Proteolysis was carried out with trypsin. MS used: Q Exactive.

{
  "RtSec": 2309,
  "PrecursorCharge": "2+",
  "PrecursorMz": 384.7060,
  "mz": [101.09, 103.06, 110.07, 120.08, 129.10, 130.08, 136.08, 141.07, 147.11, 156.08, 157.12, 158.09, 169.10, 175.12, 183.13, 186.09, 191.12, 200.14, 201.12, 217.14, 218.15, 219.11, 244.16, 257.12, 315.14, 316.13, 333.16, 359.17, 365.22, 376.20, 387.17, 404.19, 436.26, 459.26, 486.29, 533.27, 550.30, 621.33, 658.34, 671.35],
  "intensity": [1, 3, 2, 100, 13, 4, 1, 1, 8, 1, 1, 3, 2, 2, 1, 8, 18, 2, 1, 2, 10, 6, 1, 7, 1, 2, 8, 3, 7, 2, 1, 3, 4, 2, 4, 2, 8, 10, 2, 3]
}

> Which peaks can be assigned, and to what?
147.11 = y1 +K, 218.15 = y2 +A, 365.22 = y3 +F, 436.26 = y4 +A, 550.30 = y5 +N, 621.33 = y6 +A, 219.11 = b2 +FA, 333.16 = b3 +N, 404.19 = b4 +A, 129.10 = y1-H2O, 201.12 = y2-NH3, 533.27 = y5-NH3, 316.13 = b3-NH3, 387.17 = b4-NH3, 191.12 = a2, 376.20 = a4, 158.09 = int AN-CO, 186.09 = int AN, 257.12 = int ANA, 120.08 = F immonium

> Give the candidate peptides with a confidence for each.
FANAFAK (confidence 0.99)

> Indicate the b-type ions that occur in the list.
b2, b3 and b4.